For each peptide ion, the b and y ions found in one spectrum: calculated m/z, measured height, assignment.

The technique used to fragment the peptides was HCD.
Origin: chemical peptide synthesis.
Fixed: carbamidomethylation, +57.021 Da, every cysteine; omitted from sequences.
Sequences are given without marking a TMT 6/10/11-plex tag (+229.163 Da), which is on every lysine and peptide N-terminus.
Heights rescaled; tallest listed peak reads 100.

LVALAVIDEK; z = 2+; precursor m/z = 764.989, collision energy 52
343.254 (100) "b1"
376.276 (13) "y1"
442.323 (67) "b2"
505.318 (14) "y2"
513.360 (61) "b3"
620.345 (4) "y3"
626.444 (25) "b4"
697.481 (11) "b5"
733.429 (2) "y4"
796.549 (1) "b6"

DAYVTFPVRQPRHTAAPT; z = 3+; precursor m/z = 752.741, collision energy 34
120.066 (1) "y1"
217.118 (36) "y2"
288.155 (4) "y3"
345.197 (15) "b1"
416.234 (9) "b2"
567.810 (1) "y10²⁺"
579.298 (18) "b3"
597.299 (2) "y6"
639.856 (8) "b9²⁺"
665.871 (3) "y12²⁺"
678.366 (13) "b4"
703.885 (3) "b10²⁺"
739.405 (2) "y13²⁺"
752.411 (24) "b11²⁺"
753.400 (100) "y7"
779.414 (14) "b5"
789.929 (2) "y14²⁺"
830.462 (4) "b12²⁺"
839.463 (2) "y15²⁺"
850.453 (6) "y8"
920.995 (3) "y16²⁺"
926.482 (8) "b6"
956.513 (12) "y17²⁺"
978.512 (3) "y9"
1020.552 (3) "b16²⁺"

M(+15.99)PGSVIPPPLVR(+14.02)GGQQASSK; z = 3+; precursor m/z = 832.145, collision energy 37
376.276 (7) "y1"
377.206 (34) "b1"
463.308 (4) "y2"
550.340 (6) "y3"
581.331 (2) "y9²⁺"
618.312 (3) "b4"
621.377 (4) "y4"
717.380 (9) "b5"
735.933 (3) "y12²⁺"
749.435 (3) "y5"
784.460 (8) "y13²⁺"
809.471 (1) "b14²⁺"
830.464 (14) "b6"
832.986 (100) "y14²⁺"
889.528 (11) "y15²⁺"
934.516 (3) "y7"
939.062 (4) "y16²⁺"
982.578 (3) "y17²⁺"
991.537 (9) "y8"
1011.089 (3) "y18²⁺"
1059.615 (36) "y19²⁺"
1567.912 (4) "y13"
1664.964 (15) "y14"

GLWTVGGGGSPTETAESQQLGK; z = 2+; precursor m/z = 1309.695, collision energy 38
287.192 (34) "b1"
376.276 (42) "y1"
400.276 (80) "b2"
433.297 (81) "y2"
546.381 (46) "y3"
586.355 (72) "b3"
674.440 (33) "y4"
687.403 (100) "b4"
786.471 (47) "b5"
802.498 (14) "y5"
843.493 (27) "b6"
889.530 (40) "y6"
900.514 (18) "b7"
957.536 (12) "b8"
1014.557 (19) "b9"
1018.573 (16) "y7"
1089.610 (14) "y8"
1101.589 (35) "b10"
1190.658 (15) "y9"
1299.689 (3) "b12"
1319.700 (6) "y10"
1517.801 (12) "y12"
1529.780 (3) "b14"
1600.817 (3) "b15"
1718.876 (2) "y15"
1832.919 (6) "y17"

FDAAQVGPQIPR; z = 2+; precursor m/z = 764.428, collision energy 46
175.119 (35) "y1"
272.172 (45) "y2"
377.239 (20) "b1"
385.256 (7) "y3"
492.266 (100) "b2"
513.314 (1) "y4"
563.303 (64) "b3"
610.367 (8) "y5"
634.340 (66) "b4"
667.389 (11) "y6"
762.398 (78) "b5"
766.457 (6) "y7"
861.467 (11) "b6"
894.516 (3) "y8"
918.488 (18) "b7"
965.553 (4) "y9"
1036.590 (17) "y10"
1151.617 (3) "y11"

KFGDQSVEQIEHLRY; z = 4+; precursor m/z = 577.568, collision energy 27
182.081 (9) "y1"
294.666 (18) "y4²⁺"
338.182 (6) "y2"
359.188 (14) "y5²⁺"
415.730 (7) "y6²⁺"
451.266 (21) "y3"
453.776 (21) "b4²⁺"
479.759 (10) "y7²⁺"
517.805 (24) "b5²⁺"
544.280 (8) "y8²⁺"
561.321 (72) "b6²⁺"
588.325 (47) "y4"
610.856 (75) "b7²⁺"
619.668 (16) "b12³⁺"
657.363 (8) "b13³⁺"
675.377 (80) "b8²⁺"
717.368 (69) "y5"
739.406 (100) "b9²⁺"
795.948 (17) "b10²⁺"
830.452 (24) "y6"
860.470 (15) "b11²⁺"
958.510 (10) "y7"
1087.553 (9) "y8"

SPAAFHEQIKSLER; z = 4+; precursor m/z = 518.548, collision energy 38
175.119 (35) "y1"
304.162 (2) "y2"
317.202 (21) "b1"
417.246 (3) "y3"
420.732 (16) "b6²⁺"
431.271 (10) "y5²⁺"
456.931 (40) "y9³⁺"
485.292 (31) "b3"
487.813 (17) "y6²⁺"
504.278 (7) "y4"
505.954 (6) "y10³⁺"
523.305 (3) "b10³⁺"
529.633 (2) "y11³⁺"
549.282 (10) "b8²⁺"
551.843 (55) "y7²⁺"
556.329 (84) "b4"
585.663 (6) "y13³⁺"
590.010 (2) "b12³⁺"
605.825 (2) "b9²⁺"
616.364 (100) "y8²⁺"
633.024 (6) "b13³⁺"
684.893 (44) "y9²⁺"
703.398 (55) "b5"
758.428 (7) "y10²⁺"
784.453 (2) "b10²⁺"
793.946 (3) "y11²⁺"
829.465 (2) "y12²⁺"
877.991 (1) "y13²⁺"

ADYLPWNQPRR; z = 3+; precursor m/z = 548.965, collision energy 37
175.119 (44) "y1"
214.640 (6) "y3²⁺"
278.669 (3) "y4²⁺"
301.207 (5) "b1"
331.220 (7) "y2"
335.691 (4) "y5²⁺"
416.234 (65) "b2"
428.273 (13) "y3"
428.730 (1) "y6²⁺"
477.257 (38) "y7²⁺"
533.799 (7) "y8²⁺"
556.331 (4) "y4"
579.298 (100) "b3"
615.331 (40) "y9²⁺"
670.374 (10) "y5"
672.844 (7) "y10²⁺"
692.382 (95) "b4"
735.888 (12) "b10²⁺"
789.434 (2) "b5"
856.454 (7) "y6"
953.506 (21) "y7"
975.514 (4) "b6"
1066.590 (1) "y8"
1089.557 (3) "b7"
1217.615 (2) "b8"

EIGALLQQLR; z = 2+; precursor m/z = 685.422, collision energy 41
175.119 (60) "y1"
288.203 (9) "y2"
359.213 (82) "b1"
416.262 (7) "y3"
472.297 (19) "b2"
529.318 (28) "b3"
544.320 (9) "y4"
600.355 (83) "b4"
657.404 (9) "y5"
713.440 (100) "b5"
770.488 (8) "y6"
826.524 (39) "b6"
841.525 (8) "y7"
898.547 (36) "y8"
954.582 (17) "b7"
1011.631 (39) "y9"
1082.641 (6) "b8"

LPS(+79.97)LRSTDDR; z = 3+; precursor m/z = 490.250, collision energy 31
175.119 (48) "y1"
290.146 (100) "y2"
297.130 (1) "y5²⁺"
343.254 (30) "b1"
375.180 (2) "y6²⁺"
405.173 (5) "y3"
431.723 (20) "y7²⁺"
440.307 (1) "b2"
506.221 (5) "y4"
593.253 (16) "y5"

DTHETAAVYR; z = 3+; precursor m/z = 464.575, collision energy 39
175.119 (47) "y1"
292.156 (52) "b3²⁺"
338.182 (18) "y2"
345.197 (69) "b1"
356.677 (37) "b4²⁺"
407.201 (18) "b5²⁺"
437.251 (21) "y3"
442.719 (10) "b6²⁺"
446.245 (100) "b2"
473.741 (3) "y8²⁺"
478.238 (4) "b7²⁺"
508.288 (44) "y4"
579.325 (51) "y5"
583.304 (42) "b3"
680.373 (64) "y6"
712.346 (3) "b4"
809.415 (29) "y7"